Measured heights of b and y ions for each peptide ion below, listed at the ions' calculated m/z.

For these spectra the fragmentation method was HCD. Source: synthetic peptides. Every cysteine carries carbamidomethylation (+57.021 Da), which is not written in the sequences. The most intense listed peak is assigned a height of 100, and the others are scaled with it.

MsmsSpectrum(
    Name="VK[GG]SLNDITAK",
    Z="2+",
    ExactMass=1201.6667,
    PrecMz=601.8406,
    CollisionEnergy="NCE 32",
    mz_values=[147.113,218.150,319.198,342.214,429.246,432.282,493.269,542.330,547.309,552.306,656.373,661.352,771.400,774.436,861.468,884.484,985.531,1103.605],
    intensity_values=[10,11,18,10,5,11,3,1,4,32,1,13,7,15,100,2,2,8],
    ann=["y1","y2","y3","b2","b3","y4","b8++","b4","y5","y9++","b5","y6","b6","y7","y8","b7","b8","y9"]
)

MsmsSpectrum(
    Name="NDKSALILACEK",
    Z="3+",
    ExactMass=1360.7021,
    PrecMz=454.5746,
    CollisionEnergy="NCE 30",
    mz_values=[147.113,230.077,254.115,276.155,310.657,358.172,428.250,436.186,445.204,507.223,516.241,620.307,629.325,733.391,742.409],
    intensity_values=[10,2,1,15,9,5,1,38,4,92,19,100,74,18,21],
    ann=["y1","b2","y4++","y2","y5++","b3","b8++","y3","b4","y4","b5","y5","b6","y6","b7"]
)

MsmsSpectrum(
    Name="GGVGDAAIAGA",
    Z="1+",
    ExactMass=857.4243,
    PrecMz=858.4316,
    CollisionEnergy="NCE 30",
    mz_values=[214.119,218.114,271.140,331.198,386.167,457.204,528.241,641.325],
    intensity_values=[9,15,8,12,42,32,100,33],
    ann=["b3","y3","b4","y4","b5","b6","b7","b8"]
)

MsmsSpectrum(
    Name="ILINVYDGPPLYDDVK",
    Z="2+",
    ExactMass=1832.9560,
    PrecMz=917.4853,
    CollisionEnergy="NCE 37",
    mz_values=[147.113,227.175,246.181,340.259,361.208,454.302,476.235,553.371,639.298,752.383,849.435,946.488,1003.509,1118.536,1281.600,1380.668,1494.711],
    intensity_values=[11,100,18,10,10,11,19,5,27,3,20,39,47,16,19,4,3],
    ann=["y1","b2","y2","b3","y3","b4","y4","b5","y5","y6","y7","y8","y9","y10","y11","y12","y13"]
)

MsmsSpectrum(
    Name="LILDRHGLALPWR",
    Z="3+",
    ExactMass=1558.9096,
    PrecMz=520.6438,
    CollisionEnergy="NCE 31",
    mz_values=[175.119,227.175,229.629,403.238,458.251,459.780,495.298,551.840,553.323,571.335,610.836,642.372,667.378,723.920,755.456,805.468,812.478,949.537,989.589],
    intensity_values=[6,11,2,5,11,4,7,1,8,4,11,8,100,23,2,1,3,2,1],
    ann=["y1","b2","y3++","b7++","y3","b8++","b9++","b10++","y9++","y4","y10++","y5","y11++","y12++","y6","b7","y7","y8","b9"]
)

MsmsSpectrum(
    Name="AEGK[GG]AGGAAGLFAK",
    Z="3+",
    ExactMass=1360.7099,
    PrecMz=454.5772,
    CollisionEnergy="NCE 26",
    mz_values=[147.113,201.087,218.150,250.627,258.108,286.145,303.684,314.656,339.203,343.167,365.218,367.713,378.685,414.204,478.302,499.257,500.246,535.324,552.812,571.283,581.322,606.361,628.305,645.844,677.398,685.326,734.420,756.363,791.441,827.401,862.478,884.422],
    intensity_values=[10,61,12,2,3,3,16,3,5,3,25,2,7,4,14,5,10,100,29,8,72,92,12,12,14,13,24,26,63,2,73,3],
    ann=["y1","b2","y2","b4++","b3","b5++","y6++","b6++","y7++","b7++","y3","y8++","b8++","b9++","y4","b11++","b4","y5","y11++","b5","y12++","y6","b6","y13++","y7","b7","y8","b8","y9","b9","y10","b10"]
)

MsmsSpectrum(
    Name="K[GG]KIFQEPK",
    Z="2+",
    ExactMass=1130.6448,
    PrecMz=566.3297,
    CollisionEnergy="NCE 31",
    mz_values=[147.113,244.166,371.240,373.208,444.751,445.261,484.324,493.277,501.267,631.393,648.335,759.451,761.419,888.494,889.514],
    intensity_values=[9,100,24,7,2,3,15,2,7,6,26,9,49,48,33],
    ann=["y1","y2","b2","y3","b6++","y7++","b3","b7++","y4","b4","y5","b5","y6","b6","y7"]
)

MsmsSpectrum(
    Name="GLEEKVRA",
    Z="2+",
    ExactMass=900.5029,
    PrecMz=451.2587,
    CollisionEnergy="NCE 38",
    mz_values=[171.113,237.163,246.156,300.155,301.685,345.224,366.206,422.748,429.198,473.319,602.362,731.405],
    intensity_values=[39,3,19,3,2,31,4,5,1,49,66,100],
    ann=["b2","y4++","y2","b3","y5++","y3","y6++","y7++","b4","y4","y5","y6"]
)